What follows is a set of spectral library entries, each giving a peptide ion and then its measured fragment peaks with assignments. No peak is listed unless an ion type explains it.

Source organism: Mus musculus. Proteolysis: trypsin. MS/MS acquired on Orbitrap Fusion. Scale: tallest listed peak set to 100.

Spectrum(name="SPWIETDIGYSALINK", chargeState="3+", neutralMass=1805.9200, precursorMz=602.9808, x=[129.102, 136.076, 159.091, 171.112, 261.156, 371.174, 374.242, 484.253, 487.327, 558.355, 645.389, 811.368, 829.375, 865.479, 999.477], intensity=[30, 100, 15, 15, 44, 30, 20, 16, 17, 20, 41, 15, 43, 28, 16], assignment=["y1-H2O", "Y immonium", "W immonium", "int. IG", "y2", "b3", "y3", "b4", "y4", "y5", "y6", "b7-H2O", "b7", "y8", "b9"])
Certainty: almost certain

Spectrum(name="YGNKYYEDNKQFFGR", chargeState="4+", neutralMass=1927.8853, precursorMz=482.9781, x=[120.081, 136.076, 175.119, 232.140, 379.209, 440.228, 446.206, 448.740, 463.230, 526.278, 626.288, 637.312, 652.307, 654.336, 733.843], intensity=[14, 100, 13, 10, 17, 6, 7, 7, 7, 36, 6, 12, 10, 29, 7], assignment=["F immonium", "Y immonium", "y1", "y2", "y3", "y7-NH3++", "b4-NH3", "y7++", "b4", "y4", "b5", "y5-NH3", "y10++", "y5", "y11++"])
Certainty: almost certain